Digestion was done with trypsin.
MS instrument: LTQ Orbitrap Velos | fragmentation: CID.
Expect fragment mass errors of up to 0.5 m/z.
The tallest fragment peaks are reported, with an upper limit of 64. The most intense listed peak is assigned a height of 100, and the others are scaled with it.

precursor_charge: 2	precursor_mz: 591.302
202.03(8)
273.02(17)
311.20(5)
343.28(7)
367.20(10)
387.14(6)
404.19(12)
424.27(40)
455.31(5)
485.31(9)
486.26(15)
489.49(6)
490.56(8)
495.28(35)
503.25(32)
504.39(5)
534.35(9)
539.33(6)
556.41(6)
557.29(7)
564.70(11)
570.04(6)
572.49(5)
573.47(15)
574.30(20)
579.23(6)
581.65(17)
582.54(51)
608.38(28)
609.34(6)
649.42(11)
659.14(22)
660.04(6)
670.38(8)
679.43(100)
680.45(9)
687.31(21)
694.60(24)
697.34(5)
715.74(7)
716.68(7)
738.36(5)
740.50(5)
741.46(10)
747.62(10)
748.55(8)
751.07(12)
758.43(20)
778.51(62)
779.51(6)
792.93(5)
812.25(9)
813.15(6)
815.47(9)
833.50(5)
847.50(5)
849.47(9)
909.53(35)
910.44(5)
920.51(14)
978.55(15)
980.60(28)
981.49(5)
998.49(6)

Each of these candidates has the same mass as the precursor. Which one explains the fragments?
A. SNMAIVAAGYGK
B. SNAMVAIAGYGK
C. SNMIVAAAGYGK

Option B. Count the b and y ions that match: 13 for A, 19 for B and 11 for C.

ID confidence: 99%
Annotation: 367.20 (y3), 424.27 (y4), 495.28 (y5), 608.38 (y6), 679.43 (y7), 778.51 (y8), 909.53 (y9), 455.31 (y9(2+)), 980.60 (y10), 202.03 (b2), 273.02 (b3), 404.19 (b4), 503.25 (b5), 574.30 (b6), 687.31 (b7), 758.43 (b8), 815.47 (b9), 978.55 (b10), 387.14 (b4-17), 485.31 (b5-18), 486.26 (b5-17), 556.41 (b6-18), 557.29 (b6-17), 670.38 (b7-17), 740.50 (b8-18), 741.46 (b8-17), 582.54 (parent-18(2+)), 504.39 (b5 13C), 609.34 (y6 13C), 680.45 (y7 13C), 779.51 (y8 13C), 910.44 (y9 13C), 981.49 (y10 13C)